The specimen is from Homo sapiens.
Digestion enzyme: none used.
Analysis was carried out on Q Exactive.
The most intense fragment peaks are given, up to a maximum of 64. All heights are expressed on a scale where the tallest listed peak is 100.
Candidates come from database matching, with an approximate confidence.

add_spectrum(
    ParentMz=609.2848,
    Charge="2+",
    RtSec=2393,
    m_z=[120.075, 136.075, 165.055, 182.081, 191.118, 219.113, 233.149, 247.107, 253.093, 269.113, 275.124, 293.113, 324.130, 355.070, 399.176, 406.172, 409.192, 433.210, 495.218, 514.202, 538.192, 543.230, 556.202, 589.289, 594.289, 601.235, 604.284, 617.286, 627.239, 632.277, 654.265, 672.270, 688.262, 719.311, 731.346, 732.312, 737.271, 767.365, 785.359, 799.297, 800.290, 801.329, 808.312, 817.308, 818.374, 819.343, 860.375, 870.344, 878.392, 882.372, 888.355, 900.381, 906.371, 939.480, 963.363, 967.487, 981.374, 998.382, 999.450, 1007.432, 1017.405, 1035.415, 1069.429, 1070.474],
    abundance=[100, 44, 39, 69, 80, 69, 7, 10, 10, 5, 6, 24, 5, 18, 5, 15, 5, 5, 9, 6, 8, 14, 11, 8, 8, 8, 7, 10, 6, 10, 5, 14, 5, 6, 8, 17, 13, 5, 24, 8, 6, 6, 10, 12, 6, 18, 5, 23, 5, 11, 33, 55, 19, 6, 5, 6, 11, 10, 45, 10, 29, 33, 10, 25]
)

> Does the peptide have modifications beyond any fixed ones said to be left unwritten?
No modifications to list.

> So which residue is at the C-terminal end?
Y = tyrosine.

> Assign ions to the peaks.
182.081 -> y1, 269.113 -> y2, 406.172 -> y3, 543.230 -> y4, 672.270 -> y5, 785.359 -> y6, 900.381 -> y7, 999.450 -> y8, 219.113 -> b2, 433.210 -> b4, 654.265 -> y5-H2O, 882.372 -> y7-H2O, 191.118 -> a2, 275.124 -> int(HH), 495.218 -> int(DLEH), 136.075 -> immonium Y

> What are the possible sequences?
FAVDLEHHSY
Estimated confidence: 99%

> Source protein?
Exosome complex component 10 (EXOSC10, Q01780), residues 310 to 319.

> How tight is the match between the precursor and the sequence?
The m/z calculates to 609.2829, so the error is +3.1 ppm.

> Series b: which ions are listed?
b2 and b4.

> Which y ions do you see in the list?
y1, y2, y3, y4, y5, y6, y7 and y8.